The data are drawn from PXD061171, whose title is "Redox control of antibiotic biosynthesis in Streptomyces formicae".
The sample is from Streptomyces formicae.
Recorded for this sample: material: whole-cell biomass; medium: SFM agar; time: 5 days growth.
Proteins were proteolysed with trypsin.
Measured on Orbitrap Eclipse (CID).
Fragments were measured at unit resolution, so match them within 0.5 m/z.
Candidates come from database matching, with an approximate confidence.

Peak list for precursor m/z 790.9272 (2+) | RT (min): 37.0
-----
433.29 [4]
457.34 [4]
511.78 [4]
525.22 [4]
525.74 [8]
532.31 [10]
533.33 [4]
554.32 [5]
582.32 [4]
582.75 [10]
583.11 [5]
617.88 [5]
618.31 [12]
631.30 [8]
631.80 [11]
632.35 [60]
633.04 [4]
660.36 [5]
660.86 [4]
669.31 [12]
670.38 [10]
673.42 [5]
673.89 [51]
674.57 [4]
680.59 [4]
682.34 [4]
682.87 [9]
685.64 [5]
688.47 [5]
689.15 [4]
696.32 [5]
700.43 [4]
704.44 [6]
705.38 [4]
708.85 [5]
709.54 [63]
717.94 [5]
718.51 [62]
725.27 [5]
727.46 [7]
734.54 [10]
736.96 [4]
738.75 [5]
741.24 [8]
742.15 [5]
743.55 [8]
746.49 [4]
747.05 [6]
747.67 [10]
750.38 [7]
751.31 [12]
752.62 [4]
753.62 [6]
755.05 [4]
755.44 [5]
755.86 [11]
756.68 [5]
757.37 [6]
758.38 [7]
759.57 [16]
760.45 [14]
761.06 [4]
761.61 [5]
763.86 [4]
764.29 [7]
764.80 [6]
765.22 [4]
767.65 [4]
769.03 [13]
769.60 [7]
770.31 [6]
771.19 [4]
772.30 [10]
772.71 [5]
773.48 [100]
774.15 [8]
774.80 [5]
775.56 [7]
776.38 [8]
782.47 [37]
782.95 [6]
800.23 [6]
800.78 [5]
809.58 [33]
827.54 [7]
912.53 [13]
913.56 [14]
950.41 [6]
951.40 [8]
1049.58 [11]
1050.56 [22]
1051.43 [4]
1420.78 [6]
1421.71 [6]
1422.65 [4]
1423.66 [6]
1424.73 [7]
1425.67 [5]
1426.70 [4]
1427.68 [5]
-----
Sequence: [TMTpro]-GAVVGSHHGGVTAQ
Assignment confidence: fairly confident
Formula: C61[13C]7H110N20[15N]2O21 | Theoretical neutral mass: 1579.8391 Da | Bond coverage: 5 of 13 | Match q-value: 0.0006 | Protein: Putative secreted protein (KY5_0310c, A0A291Q1F6) | Precursor neutral mass: 1579.840 Da
Ions assigned: b7 at 912.53; y7 at 669.31; b8 or y11 at 1049.58; y6 or b3 at 532.31; b4 at 631.30; y11++ or b8++ at 525.74; b6 at 775.56; b6-H2O at 757.37; y10 at 950.41; a5 at 660.36; b5 at 688.47; b2 at 433.29